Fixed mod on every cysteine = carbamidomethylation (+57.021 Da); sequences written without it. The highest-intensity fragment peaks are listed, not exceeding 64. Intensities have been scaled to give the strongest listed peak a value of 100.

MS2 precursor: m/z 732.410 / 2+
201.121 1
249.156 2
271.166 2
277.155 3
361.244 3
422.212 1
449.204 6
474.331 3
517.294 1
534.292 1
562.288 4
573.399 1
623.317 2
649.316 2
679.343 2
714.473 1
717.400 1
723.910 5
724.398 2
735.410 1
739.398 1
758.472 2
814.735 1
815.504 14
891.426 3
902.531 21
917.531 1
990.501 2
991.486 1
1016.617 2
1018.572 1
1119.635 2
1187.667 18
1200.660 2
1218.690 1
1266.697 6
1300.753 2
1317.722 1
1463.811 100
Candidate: YLGDLSGGQVLK(hib)K (confidence 90%)
PTMs: hydroxyisobutyrylation on K12
Molecular formula: C66H110N16O21
Matched intensity: 83%
From protein: Heme oxygenase 1 (Hmox1, P14901)
Protein's organism: Mus musculus
Order taken from the database: G3-D4, G8-Q9
Fragment assignments:
| m/z | ion |
|---|---|
| 361.244 | y2 |
| 474.331 | y3 |
| 573.399 | y4 |
| 758.472 | y6 |
| 815.504 | y7 |
| 902.531 | y8 |
| 1187.667 | y11 |
| 1300.753 | y12 |
| 277.155 | b2 |
| 449.204 | b4 |
| 562.288 | b5 |
| 649.316 | b6 |
| 891.426 | b9 |
| 990.501 | b10 |
| 1317.722 | b12 |
| 249.156 | a2 |
| 534.292 | a5 |
| 1463.811 | precursor |

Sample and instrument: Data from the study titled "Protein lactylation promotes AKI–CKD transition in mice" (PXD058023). Sample organism: Mus musculus. The peptides result from digestion with trypsin. Mass spectrometer used: timsTOF Pro. Note that fragments of known charge are reported as if singly charged.